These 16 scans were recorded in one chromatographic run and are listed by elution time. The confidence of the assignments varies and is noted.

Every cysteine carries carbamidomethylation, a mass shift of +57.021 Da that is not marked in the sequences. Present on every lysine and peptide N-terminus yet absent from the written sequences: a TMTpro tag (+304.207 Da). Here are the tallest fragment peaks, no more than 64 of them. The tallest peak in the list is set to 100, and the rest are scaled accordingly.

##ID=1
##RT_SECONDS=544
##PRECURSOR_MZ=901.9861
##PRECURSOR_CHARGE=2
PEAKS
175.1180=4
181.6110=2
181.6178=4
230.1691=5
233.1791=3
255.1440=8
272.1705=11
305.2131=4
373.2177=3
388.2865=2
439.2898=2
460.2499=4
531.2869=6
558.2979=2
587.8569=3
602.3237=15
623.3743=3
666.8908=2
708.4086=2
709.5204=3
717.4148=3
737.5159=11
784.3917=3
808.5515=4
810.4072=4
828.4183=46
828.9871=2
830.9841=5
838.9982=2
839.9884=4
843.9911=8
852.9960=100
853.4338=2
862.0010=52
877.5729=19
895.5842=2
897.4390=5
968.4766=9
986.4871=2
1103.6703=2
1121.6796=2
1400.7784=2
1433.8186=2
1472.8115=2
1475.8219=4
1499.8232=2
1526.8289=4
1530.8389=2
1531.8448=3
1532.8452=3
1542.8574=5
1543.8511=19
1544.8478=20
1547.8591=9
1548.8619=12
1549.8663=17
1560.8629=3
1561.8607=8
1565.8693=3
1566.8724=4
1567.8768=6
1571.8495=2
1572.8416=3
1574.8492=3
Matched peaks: y1+ 175.12, y2-NH3+ 255.14, y2+ 272.17, whole tag 305.21, y3+ 373.22, y4+ 460.25, y5+ 531.29, b6-H3PO4++ 587.86, y6+ 602.32, b7-H3PO4++ 623.37, b8-H3PO4++ 666.89, a1+ 709.52, b9-H3PO4++ 717.41, b1+ 737.52, b2+ 808.55, y8-H2O+ 810.41, y8+ 828.42, parent-H3PO4++ 853.00, b3-H3PO4+ 877.57, y9-H3PO4+ 897.44, y10-H3PO4+ 968.48, b5-H3PO4+ 1103.67, b9-H3PO4+ 1433.82
Ranked matches:
- KAS(ph)PEAASTPR [0.99]
Taxon: Homo sapiens; Residues whose order the peaks leave open: P4-E5

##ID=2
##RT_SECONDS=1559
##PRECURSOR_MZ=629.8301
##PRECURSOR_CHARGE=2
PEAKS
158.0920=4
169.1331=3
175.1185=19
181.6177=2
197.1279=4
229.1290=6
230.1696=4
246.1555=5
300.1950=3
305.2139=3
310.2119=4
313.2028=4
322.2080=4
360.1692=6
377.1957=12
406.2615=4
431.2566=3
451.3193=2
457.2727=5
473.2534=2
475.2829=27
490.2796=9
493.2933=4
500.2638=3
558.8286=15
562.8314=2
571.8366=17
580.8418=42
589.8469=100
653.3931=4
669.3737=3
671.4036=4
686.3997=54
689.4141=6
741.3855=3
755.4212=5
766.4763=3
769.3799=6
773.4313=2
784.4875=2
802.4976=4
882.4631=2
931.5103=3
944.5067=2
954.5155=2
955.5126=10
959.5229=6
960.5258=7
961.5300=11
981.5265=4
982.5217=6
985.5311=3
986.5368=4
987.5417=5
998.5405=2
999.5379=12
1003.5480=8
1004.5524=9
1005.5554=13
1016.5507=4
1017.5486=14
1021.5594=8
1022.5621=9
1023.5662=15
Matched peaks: y1-NH3+ 158.09, y1+ 175.12, y2-NH3+ 229.13, y2+ 246.16, whole tag 305.21, int PVI 310.21, y3-NH3+ 360.17, y3+ 377.20, b1+ 406.26, y4-NH3+ 473.25, b2-H3PO4+ 475.28, y4+ 490.28, parent-H3PO4++ 580.84, y6-NH3+ 669.37, b4-H3PO4+ 671.40, y6+ 686.40, a4+ 741.39, y7-H3PO4+ 755.42, b4+ 769.38, b5-H3PO4+ 784.49, b5+ 882.46
Ranked matches:
- TS(ph)PVIMAR [0.99]
Taxon: Homo sapiens; Residues whose order the peaks leave open: P3-V4

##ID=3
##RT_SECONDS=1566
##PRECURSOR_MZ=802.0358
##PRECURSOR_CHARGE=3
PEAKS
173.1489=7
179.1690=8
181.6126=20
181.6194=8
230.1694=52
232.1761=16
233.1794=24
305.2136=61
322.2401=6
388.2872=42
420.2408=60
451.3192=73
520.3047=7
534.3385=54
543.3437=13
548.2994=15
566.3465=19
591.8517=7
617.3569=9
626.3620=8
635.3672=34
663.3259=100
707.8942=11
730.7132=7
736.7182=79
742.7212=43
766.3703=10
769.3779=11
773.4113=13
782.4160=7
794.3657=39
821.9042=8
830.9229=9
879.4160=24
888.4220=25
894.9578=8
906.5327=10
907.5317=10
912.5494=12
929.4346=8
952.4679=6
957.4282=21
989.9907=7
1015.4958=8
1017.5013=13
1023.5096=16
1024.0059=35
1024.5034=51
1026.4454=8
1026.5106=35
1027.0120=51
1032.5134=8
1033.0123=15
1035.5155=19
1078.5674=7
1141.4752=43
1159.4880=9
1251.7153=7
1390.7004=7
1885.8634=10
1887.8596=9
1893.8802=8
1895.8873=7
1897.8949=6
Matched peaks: whole tag 305.21, b1+ 420.24, y1+ 451.32, a2+ 520.30, y4-H3PO4++ 534.34, b2+ 548.30, y2+ 566.35, y5-H3PO4++ 591.85, y3-H3PO4+ 635.37, b3+ 663.33, a4+ 766.37, parent-H3PO4+++ 769.38, b4+ 794.37, a5+ 929.43, b5+ 957.43, b6-H3PO4+ 1026.45, b7-H3PO4+ 1141.48
Ranked matches:
- DQDMYS(ph)DKS(ph)DK [0.99]
Taxon: Homo sapiens; Residues whose order the peaks leave open: S6-S9

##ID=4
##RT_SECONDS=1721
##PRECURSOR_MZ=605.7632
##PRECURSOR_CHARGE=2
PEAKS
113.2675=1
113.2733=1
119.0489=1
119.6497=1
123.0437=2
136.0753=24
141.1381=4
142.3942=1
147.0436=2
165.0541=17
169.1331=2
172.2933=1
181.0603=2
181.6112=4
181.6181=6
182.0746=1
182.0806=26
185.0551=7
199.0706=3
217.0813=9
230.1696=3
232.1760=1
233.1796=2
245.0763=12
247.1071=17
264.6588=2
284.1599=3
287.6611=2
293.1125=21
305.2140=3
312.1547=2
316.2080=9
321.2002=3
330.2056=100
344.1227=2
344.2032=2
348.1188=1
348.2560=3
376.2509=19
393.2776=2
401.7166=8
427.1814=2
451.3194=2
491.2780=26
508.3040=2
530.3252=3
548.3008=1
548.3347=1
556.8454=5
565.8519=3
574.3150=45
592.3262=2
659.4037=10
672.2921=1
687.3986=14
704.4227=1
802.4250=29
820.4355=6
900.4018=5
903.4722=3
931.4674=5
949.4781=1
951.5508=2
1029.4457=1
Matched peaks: imm(Y) 136.08, y1+ 182.08, int DE-CO 217.08, int DE 245.08, y2-H2O+ 293.11, whole tag 305.21, a1+ 348.26, b1+ 376.25, b2+ 491.28, b3-H3PO4+ 574.32, b3+ 672.29, b4-H3PO4+ 687.40, b5-H3PO4+ 802.43, b5+ 900.40, b6-H3PO4+ 931.47, b6+ 1029.45
Ranked matches:
- ADT(ph)LDEY [0.99]
Taxon: Homo sapiens; Residues whose order the peaks leave open: L4-D5

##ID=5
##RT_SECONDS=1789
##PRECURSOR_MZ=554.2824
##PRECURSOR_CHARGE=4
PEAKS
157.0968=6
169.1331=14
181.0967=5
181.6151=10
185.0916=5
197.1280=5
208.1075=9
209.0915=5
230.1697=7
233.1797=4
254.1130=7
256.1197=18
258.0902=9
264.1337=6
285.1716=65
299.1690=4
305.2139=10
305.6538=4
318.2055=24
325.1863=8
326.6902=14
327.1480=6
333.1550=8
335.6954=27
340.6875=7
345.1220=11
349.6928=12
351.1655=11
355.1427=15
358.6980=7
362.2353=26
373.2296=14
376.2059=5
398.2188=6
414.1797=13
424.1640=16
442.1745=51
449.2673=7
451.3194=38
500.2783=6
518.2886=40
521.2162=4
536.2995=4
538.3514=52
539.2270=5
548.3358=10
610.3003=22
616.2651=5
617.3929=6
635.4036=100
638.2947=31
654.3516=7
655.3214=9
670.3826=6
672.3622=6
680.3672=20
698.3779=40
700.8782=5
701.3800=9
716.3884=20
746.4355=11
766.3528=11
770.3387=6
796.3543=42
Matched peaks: whole tag 305.21, y3++ 318.21, int PVQ 325.19, int PCS 345.12, int PPC 355.14, b1+ 362.24, y4-H2O++ 373.23, int PPCS 442.17, b2+ 449.27, y1+ 451.32, b3-H3PO4+ 518.29, y2+ 538.35, int PPCSP 539.23, b3+ 616.27, y3-H2O+ 617.39, y3+ 635.40, int PPCSPV 638.29, y10++ 700.88, b5-H3PO4+ 716.39, y4-NH3+ 746.44, b5-H2O+ 796.35
Ranked matches:
- GSS(ph)PTPPCSPVQPSK [0.95]
Taxon: Homo sapiens; Residues whose order the peaks leave open: P4-T5, P6-Q12

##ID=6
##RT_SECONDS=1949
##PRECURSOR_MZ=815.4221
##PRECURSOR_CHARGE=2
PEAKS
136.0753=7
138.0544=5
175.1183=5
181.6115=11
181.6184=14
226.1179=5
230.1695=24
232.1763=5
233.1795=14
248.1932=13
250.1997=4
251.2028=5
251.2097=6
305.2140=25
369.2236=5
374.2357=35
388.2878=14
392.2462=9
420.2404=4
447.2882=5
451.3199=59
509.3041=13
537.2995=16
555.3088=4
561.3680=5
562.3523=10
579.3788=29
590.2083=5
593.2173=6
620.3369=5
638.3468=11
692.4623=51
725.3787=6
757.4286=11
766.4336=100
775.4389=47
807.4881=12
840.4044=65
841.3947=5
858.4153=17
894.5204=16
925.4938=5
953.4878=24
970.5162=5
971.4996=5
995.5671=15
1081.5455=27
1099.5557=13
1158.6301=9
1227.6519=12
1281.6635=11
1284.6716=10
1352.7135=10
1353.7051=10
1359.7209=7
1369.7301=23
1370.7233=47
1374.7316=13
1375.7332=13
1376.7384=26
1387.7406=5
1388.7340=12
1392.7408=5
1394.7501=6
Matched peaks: imm(Y) 136.08, whole tag 305.21, y1+ 451.32, b2-H3PO4+ 537.30, y2-H2O+ 561.37, y2-NH3+ 562.35, y2+ 579.38, b3-H3PO4+ 638.35, y3+ 692.46, b4-H3PO4+ 725.38, parent-H3PO4++ 766.43, y4+ 807.49, b5-H3PO4+ 840.40, y5+ 894.52, b6-H3PO4+ 953.49, y6+ 995.57, b7-H3PO4+ 1081.55, y7+ 1158.63
Ranked matches:
- S(ph)YTSDLQK [0.90]
- SYT(ph)SDLQK [0.10]
Too few site-determining ions to place the modification firmly.
Taxon: Homo sapiens; Residues whose order the peaks leave open: none

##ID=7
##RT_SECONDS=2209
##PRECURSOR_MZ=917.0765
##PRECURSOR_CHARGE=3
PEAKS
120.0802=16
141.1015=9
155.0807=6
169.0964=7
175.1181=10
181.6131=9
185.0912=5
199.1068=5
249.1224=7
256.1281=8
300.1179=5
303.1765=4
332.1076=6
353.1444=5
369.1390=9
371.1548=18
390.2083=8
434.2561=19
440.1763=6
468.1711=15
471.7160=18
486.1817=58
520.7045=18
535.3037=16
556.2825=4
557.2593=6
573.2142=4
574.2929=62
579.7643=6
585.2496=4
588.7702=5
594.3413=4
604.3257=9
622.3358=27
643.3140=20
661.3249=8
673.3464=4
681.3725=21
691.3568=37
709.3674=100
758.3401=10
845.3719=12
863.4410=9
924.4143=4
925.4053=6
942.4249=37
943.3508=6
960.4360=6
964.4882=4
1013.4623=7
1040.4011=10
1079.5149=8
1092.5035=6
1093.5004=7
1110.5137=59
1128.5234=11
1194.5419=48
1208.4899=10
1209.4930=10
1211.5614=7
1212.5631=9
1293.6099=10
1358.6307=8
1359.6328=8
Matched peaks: imm(F) 120.08, int PA-CO 141.10, int PG 155.08, int PA 169.10, y1+ 175.12, int SP 185.09, int TP 199.11, int FT 249.12, int PGT 256.13, int PSD 300.12, y2+ 303.18, int TDD 332.11, int PGTD 371.15, y3+ 390.21, b1+ 434.26, y9-H3PO4++ 471.72, int PGTDD 486.18, y9++ 520.70, b2+ 535.30, y5-H2O+ 556.28, y5+ 574.29, int PGTDDV 585.25, a3+ 594.34, b3-H2O+ 604.33, b3+ 622.34, y6-H3PO4+ 643.31, a4+ 681.37, b4-H2O+ 691.36, b4+ 709.37, y7-H3PO4+ 758.34, y8-H3PO4+ 845.37, b6+ 863.44, y9-H3PO4+ 942.42, y8+ 943.35, b7+ 964.49, y10-H3PO4+ 1013.46, y9+ 1040.40, b8+ 1079.51, y11-H3PO4+ 1110.51, b9+ 1194.54, y11+ 1208.49, y11+ 13C 1209.49, y12-H3PO4+ 1211.56, y12-H3PO4+ 13C 1212.56, b10+ 1293.61, y13-H3PO4+ 1358.63, y13-H3PO4+ 13C 1359.63
Ranked matches:
- ETSSPGTDDVFTPAPSDS(ph)PSSQR [0.95]
- ETSSPGTDDVFTPAPS(ph)DSPSSQR [0.05]
Too few site-determining ions to place the modification firmly.
Taxon: Homo sapiens; Residues whose order the peaks leave open: P5-G6, F11-T12, P13-A14, S16-S18, P19-S20

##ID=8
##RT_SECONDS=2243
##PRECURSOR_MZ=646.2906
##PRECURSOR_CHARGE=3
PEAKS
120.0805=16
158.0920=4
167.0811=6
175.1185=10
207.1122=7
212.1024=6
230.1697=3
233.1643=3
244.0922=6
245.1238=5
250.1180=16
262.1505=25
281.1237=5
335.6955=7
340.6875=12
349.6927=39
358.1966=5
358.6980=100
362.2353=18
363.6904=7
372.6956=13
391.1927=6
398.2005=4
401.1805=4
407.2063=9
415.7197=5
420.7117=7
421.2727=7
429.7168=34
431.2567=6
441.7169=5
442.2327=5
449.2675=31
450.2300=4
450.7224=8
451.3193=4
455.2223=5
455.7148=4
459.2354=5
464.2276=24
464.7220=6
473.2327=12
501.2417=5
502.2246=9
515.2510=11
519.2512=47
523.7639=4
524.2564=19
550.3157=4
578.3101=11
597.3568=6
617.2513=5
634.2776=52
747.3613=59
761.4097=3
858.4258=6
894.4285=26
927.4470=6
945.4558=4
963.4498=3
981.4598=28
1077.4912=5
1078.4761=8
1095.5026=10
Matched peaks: imm(F) 120.08, y1-NH3+ 158.09, y1+ 175.12, int PN 212.10, int DQ 244.09, y2-NH3+ 245.12, y2+ 262.15, b1+ 362.24, y3+ 391.19, a2+ 421.27, b2-H2O+ 431.26, b2+ 449.27, y4-H2O+ 501.24, y4-NH3+ 502.22, y4+ 519.25, a3+ 550.32, b3+ 578.31, y5-NH3+ 617.25, y5+ 634.28, y6+ 747.36, b6-H3PO4+ 858.43, y7+ 894.43, b7-H3PO4+ 945.46, y8-H2O+ 963.45, y8+ 981.46, y9-H2O+ 1077.49, y9-NH3+ 1078.48, y9+ 1095.50
Ranked matches:
- GSES(ph)PNSFLDQESR [0.99]
Residues whose order the peaks leave open: S4-P5

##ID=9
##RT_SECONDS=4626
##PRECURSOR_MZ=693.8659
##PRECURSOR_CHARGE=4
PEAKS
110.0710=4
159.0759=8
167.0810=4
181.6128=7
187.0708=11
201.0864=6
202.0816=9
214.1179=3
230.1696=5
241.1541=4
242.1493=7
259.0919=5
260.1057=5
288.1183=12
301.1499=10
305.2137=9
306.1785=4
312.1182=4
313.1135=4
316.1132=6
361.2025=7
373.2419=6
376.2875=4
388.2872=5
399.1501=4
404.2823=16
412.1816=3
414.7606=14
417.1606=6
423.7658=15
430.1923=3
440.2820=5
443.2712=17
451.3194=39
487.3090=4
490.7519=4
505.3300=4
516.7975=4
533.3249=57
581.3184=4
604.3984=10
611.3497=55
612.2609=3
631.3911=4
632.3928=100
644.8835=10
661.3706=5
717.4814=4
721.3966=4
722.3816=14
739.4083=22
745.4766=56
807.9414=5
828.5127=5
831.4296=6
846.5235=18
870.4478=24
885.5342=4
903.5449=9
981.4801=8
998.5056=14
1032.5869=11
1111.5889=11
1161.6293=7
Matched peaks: int TG 159.08, int GE 187.07, int EA 201.09, int SN 202.08, int NV 214.12, int LQ 242.15, int EE 259.09, int QM 260.11, int TGE 288.12, int SNV 301.15, whole tag 305.21, y2++ 306.18, int GEE 316.11, a1+ 376.29, b1+ 404.28, int TGEE 417.16, int ESNV 430.19, y1+ 451.32, a2+ 505.33, b2+ 533.32, a3+ 604.40, y2+ 611.35, b3+ 632.39, a4+ 717.48, y3-H2O+ 721.40, y3-NH3+ 722.38, y3+ 739.41, b4+ 745.48, b5-H2O+ 828.51, b5+ 846.52, y4+ 870.45, b6-H2O+ 885.53, b6+ 903.54, y5-NH3+ 981.48, y5+ 998.51, b7+ 1032.59, y6+ 1111.59, b8+ 1161.63
Ranked matches:
- VEVITGEEAESNVLQMQCK [0.99]
Taxon: Homo sapiens; Residues whose order the peaks leave open: A9-V13

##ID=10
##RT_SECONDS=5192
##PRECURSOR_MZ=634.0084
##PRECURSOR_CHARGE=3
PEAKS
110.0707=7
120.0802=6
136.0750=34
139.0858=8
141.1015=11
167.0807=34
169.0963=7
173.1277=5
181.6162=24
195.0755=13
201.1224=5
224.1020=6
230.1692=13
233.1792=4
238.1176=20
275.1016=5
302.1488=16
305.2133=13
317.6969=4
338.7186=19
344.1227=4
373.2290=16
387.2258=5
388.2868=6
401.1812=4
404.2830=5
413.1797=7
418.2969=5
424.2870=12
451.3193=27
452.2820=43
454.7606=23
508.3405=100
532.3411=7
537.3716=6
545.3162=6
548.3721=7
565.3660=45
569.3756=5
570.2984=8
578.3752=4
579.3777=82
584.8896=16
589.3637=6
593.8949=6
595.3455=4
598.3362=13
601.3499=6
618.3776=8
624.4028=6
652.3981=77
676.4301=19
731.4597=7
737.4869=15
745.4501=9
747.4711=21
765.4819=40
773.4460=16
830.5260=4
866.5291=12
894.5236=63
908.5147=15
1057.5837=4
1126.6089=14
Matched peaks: imm(F) 120.08, imm(Y) 136.08, int PA-CO 141.10, int PA 169.10, int LS-CO 173.13, int LS 201.12, whole tag 305.21, y4++ 338.72, y5-H3PO4++ 373.23, a1+ 424.29, y1+ 451.32, b1+ 452.28, y6-H3PO4++ 454.76, y2+ 508.34, a2+ 537.37, b2+ 565.37, y3+ 579.38, parent-H3PO4+++ 601.35, a3+ 624.40, b3+ 652.40, y4+ 676.43, a4+ 737.49, y5-H3PO4+ 745.45, b4-H2O+ 747.47, b4+ 765.48, a5+ 866.53, b5+ 894.52, y6-H3PO4+ 908.51, b6+ 1057.58, b7-H3PO4+ 1126.61
Ranked matches:
- FLSLEYS(ph)PAGK [0.99]
Taxon: Homo sapiens; Residues whose order the peaks leave open: none

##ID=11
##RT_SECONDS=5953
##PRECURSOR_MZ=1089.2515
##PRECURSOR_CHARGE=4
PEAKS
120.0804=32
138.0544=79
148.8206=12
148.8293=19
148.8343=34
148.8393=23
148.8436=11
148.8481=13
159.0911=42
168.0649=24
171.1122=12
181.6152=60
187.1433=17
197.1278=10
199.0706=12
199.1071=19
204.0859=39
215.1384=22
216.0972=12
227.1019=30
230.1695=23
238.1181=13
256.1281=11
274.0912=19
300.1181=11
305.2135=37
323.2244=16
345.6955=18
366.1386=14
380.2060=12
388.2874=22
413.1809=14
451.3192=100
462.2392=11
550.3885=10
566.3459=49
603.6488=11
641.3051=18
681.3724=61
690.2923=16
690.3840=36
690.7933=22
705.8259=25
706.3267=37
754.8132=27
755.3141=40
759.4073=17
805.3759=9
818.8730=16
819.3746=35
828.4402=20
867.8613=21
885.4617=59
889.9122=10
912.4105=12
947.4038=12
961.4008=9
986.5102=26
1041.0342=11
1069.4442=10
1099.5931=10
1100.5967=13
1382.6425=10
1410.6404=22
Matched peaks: imm(F) 120.08, imm(W) 159.09, int PT-CO 171.11, int TI-CO 187.14, int TI-H2O 197.13, int PT 199.11, int TI 215.14, int SQ 216.10, int EP 227.10, int GPT-H2O 238.12, int GPT 256.13, whole tag 305.21, b3++ 345.70, b4-H3PO4++ 380.21, int PEW 413.18, y1+ 451.32, y2+ 566.35, b8-H3PO4++ 641.31, y3+ 681.37, b8++ 690.29, b3+ 690.38, b8++ 13C 690.79, b9-H3PO4++ 705.83, b9-H3PO4++ 13C 706.33, b9++ 754.81, b9++ 13C 755.31, b4-H3PO4+ 759.41, b11-H3PO4++ 818.87, y4+ 828.44, b11++ 867.86, y5+ 885.46, y6+ 986.51, b14-NH3++ 1069.44, y7+ 1099.59, y7+ 13C 1100.60, b9-H3PO4+ 1410.64
Ranked matches:
- RNDS(ph)YTEEEPEWFSAGPTSQSETIELTGFDDK [0.80]
- RNDSYT(ph)EEEPEWFSAGPTSQSETIELTGFDDK [0.05]
Too few site-determining ions to place the modification firmly.
Taxon: Homo sapiens

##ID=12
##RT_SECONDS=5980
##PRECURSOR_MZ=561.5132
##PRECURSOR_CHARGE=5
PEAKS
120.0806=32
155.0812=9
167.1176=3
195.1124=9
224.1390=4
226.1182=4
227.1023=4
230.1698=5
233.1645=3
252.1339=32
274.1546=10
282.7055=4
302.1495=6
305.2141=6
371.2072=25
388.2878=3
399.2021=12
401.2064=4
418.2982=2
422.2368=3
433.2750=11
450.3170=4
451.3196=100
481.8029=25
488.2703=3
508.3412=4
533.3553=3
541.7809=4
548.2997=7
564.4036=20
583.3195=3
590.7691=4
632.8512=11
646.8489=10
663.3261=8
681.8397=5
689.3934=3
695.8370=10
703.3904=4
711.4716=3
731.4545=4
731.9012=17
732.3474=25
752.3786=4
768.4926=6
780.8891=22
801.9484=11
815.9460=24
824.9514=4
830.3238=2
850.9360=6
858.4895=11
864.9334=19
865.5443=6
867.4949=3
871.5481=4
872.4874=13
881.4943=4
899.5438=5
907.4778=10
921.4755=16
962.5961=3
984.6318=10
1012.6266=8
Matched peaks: imm(F) 120.08, int GP 155.08, int PP-CO 167.12, int PP 195.11, int GPA 226.12, int PPG 252.13, y2++ 282.71, int PGF 302.15, whole tag 305.21, int PPGF 399.20, b1+ 433.28, y1+ 451.32, y6++ 481.80, b7-H3PO4++ 541.78, b2+ 548.30, y2+ 564.40, b7++ 590.77, b9-H3PO4++ 646.85, b3+ 663.33, b9++ 695.84, b10-H3PO4++ 703.39, y3+ 711.47, b11-H3PO4++ 731.90, b4-H3PO4+ 732.35, b10++ 752.38, y4+ 768.49, b11++ 780.89, b13-H3PO4++ 815.95, b4+ 830.32, b13++ 864.93, y5+ 865.54, b14-H3PO4++ 872.49, b14++ 921.48, y6+ 962.60
Ranked matches:
- QDDS(ph)PPRPIIGPALPPGFIK [0.99]
Taxon: Homo sapiens; Residues whose order the peaks leave open: P5-R7, P8-I9, P12-A13

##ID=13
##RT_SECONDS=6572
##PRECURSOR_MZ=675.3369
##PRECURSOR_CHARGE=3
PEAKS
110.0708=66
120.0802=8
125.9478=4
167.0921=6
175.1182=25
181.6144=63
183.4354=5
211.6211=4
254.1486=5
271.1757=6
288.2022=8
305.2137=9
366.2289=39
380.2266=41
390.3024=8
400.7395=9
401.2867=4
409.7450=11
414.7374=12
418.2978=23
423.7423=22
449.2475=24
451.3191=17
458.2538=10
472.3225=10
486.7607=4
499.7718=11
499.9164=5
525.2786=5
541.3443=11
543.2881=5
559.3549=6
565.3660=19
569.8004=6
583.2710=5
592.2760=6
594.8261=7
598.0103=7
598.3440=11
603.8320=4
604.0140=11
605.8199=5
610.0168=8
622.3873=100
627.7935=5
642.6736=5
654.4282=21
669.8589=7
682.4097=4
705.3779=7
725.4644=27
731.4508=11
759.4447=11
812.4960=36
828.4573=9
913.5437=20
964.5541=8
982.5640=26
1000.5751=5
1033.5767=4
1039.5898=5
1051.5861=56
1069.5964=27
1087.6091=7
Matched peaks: imm(H) 110.07, imm(F) 120.08, y1+ 175.12, y2-NH3+ 271.18, y2+ 288.20, whole tag 305.21, b4++ 380.23, a1+ 390.30, y3+ 401.29, b5-H3PO4++ 414.74, b1+ 418.30, b6-H3PO4++ 458.25, y4+ 472.32, y5-H2O+ 541.34, y5+ 559.35, b2+ 565.37, b8-H3PO4++ 592.28, b3+ 622.39, b9-H3PO4++ 627.79, parent-H3PO4+++ 642.67, y6-H2O+ 654.43, y7-H2O+ 725.46, a4+ 731.45, b4+ 759.44, y8-H3PO4+ 812.50, y9-H3PO4+ 913.54, y10-H3PO4+ 1000.58
Ranked matches:
- LFGHS(ph)STS(ph)ALSAILR [0.55]
- LFGHS(ph)STSALS(ph)AILR [0.40]
Too few site-determining ions to place the modification firmly.
Taxon: Homo sapiens

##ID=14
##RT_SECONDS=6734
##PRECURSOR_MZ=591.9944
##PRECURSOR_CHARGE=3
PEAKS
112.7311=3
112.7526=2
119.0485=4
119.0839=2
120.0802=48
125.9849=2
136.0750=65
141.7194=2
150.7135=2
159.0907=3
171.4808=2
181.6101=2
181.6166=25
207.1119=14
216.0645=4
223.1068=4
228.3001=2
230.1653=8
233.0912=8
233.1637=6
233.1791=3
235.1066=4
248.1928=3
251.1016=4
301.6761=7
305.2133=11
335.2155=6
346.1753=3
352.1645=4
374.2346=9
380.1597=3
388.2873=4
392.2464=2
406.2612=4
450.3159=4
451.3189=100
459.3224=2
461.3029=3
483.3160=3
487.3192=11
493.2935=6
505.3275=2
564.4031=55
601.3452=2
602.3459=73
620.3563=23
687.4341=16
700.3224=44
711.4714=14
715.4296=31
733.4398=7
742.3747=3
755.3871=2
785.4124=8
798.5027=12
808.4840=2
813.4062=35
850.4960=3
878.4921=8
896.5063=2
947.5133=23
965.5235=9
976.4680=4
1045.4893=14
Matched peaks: imm(F) 120.08, imm(Y) 136.08, int SF-CO 207.11, int YS-CO 223.11, int YS-H2O 233.09, int SF 235.11, int YS 251.10, whole tag 305.21, y1+ 451.32, b2-H3PO4+ 487.32, y2+ 564.40, b3-H3PO4+ 602.35, b3+ 700.32, y3+ 711.47, b4-H3PO4+ 715.43, a4+ 785.41, y4+ 798.50, b4+ 813.41, b5-H3PO4+ 878.49, b6-H3PO4+ 965.52, b5+ 976.47, b6-H2O+ 1045.49
Ranked matches:
- S(ph)LDIYSFIK [0.99]
Taxon: Homo sapiens; Residues whose order the peaks leave open: S1-D3

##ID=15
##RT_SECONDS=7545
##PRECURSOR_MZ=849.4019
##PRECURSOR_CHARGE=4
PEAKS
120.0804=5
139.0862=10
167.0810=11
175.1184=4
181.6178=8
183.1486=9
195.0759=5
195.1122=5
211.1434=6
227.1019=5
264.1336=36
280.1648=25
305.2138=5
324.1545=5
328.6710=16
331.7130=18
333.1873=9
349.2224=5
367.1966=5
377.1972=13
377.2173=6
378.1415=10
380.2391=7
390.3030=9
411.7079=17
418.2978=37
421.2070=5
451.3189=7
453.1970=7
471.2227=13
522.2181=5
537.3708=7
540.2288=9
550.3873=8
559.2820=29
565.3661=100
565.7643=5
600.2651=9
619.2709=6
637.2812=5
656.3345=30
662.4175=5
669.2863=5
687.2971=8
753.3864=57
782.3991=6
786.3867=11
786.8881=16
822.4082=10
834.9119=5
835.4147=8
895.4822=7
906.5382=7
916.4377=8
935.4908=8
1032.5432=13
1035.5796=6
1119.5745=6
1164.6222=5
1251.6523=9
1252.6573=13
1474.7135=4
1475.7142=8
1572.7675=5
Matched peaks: imm(F) 120.08, y1+ 175.12, int PL-CO 183.15, int PP 195.11, int PL 211.14, int PE 227.10, whole tag 305.21, int PPE 324.15, y6++ 328.67, y3+ 333.19, y7++ 377.20, int PLS(ph) 378.14, a1+ 390.30, y8-H3PO4++ 411.71, b1+ 418.30, int PPPE 421.21, int PPEE 453.20, int PPFE 471.22, a2+ 537.37, int PPEES 540.23, y5+ 559.28, b2+ 565.37, y10++ 565.76, int PPFEE 600.27, int PPPEES 637.28, y6+ 656.33, b3+ 662.42, int PPFEES 687.30, y7+ 753.39, y15-H3PO4++ 786.39, y15-H3PO4++ 13C 786.89, y8-H3PO4+ 822.41, y16-H3PO4++ 834.91, y16-H3PO4++ 13C 835.41, b5+ 906.54, y9-H3PO4+ 935.49, y10-H3PO4+ 1032.54, b6+ 1035.58, y11-H3PO4+ 1119.57, b7+ 1164.62, b8+ 1251.65, b8+ 13C 1252.66, y14-H3PO4+ 1474.71
Ranked matches:
- LFPPFEESPLS(ph)PPPEESPLS(ph)PPPEASR [0.90]
- LFPPFEES(ph)PLSPPPEESPLS(ph)PPPEASR [0.05]
Too few site-determining ions to place the modification firmly.
Taxon: Homo sapiens; Residues whose order the peaks leave open: P4-F5, P9-S17, P18-S20, P23-E24, A25-S26

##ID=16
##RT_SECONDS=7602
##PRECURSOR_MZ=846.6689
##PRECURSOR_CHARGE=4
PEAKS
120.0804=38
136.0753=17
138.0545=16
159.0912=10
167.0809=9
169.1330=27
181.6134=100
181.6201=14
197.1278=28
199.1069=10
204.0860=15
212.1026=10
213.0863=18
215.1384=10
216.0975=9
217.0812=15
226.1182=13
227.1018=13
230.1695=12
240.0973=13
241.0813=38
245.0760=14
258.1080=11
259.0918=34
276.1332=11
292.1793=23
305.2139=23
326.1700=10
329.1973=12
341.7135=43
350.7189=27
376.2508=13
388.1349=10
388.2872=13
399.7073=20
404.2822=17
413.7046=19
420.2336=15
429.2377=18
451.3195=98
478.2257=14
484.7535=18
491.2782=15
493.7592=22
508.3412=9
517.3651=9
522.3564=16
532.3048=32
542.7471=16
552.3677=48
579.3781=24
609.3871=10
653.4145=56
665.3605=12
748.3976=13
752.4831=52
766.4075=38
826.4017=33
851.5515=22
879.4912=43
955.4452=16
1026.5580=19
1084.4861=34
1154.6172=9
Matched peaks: whole tag 305.21, int PVE 326.17, b1+ 376.25, y1+ 451.32, b3-H3PO4+ 532.30, y2+ 552.37, y3+ 653.41, y4+ 752.48, b5+ 826.40, y5+ 851.55, b6+ 955.45, b7+ 1084.49
Ranked matches:
- ASS(ph)PVEELLTMEDEGNSDMLVVTTK [0.75]
- AS(ph)SPVEELLTMEDEGNSDMLVVTTK [0.10]
Too few site-determining ions to place the modification firmly.
Taxon: Homo sapiens

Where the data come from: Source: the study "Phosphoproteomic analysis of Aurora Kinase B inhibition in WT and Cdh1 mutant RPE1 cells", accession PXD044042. The sample was prepared from Homo sapiens. The study asks how inhibition of Aurora kinase B with barasertib changes protein phosphorylation in wild-type and Cdh1 mutant RPE1 cells. Conditions were multiplexed with TMT16 labelling, and phosphopeptides were enriched and analysed; both runs hold the pooled labelled mix. The sample: strain: RPE1; material: cells; tmt mix: wild type and Cdh1 mutant, barasertib and untreated. Enzyme used for proteolysis: trypsin. Spectra were recorded on Orbitrap Eclipse using HCD fragmentation.